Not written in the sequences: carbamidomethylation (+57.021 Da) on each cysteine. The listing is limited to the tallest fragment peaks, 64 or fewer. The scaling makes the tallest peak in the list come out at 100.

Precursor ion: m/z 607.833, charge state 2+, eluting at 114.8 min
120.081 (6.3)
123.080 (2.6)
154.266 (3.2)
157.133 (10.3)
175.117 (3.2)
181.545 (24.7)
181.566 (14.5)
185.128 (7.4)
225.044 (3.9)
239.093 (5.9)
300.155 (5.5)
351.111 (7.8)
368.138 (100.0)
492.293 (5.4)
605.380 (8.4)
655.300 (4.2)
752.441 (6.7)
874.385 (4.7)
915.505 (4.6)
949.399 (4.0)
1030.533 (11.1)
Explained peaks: 175.117 y1 | 492.293 y4 | 605.380 y5 | 752.441 y6 | 915.505 y7 | 1030.533 y8 | 185.128 b2 | 300.155 b3 | 157.133 a2 | 120.081 Imm-F
Best hit: ALDYFLFAVR
Estimated probability: 99%
Modified residues: none; Formula: C60H87N13O14; Bonds covered: 6 of 9; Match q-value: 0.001; Protein match: Opioid growth factor receptor (Ogfr, Q99PG2); Protein's organism: Mus musculus; Neutral mass: 1213.651 Da; Cleavage: one end was not made by the enzyme; Stretches of unproven order: A1-L2, F7-V9

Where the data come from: Species sampled: Mus musculus. Protein cleavage by trypsin. Recorded with HCD fragmentation (instrument: LTQ Orbitrap Elite).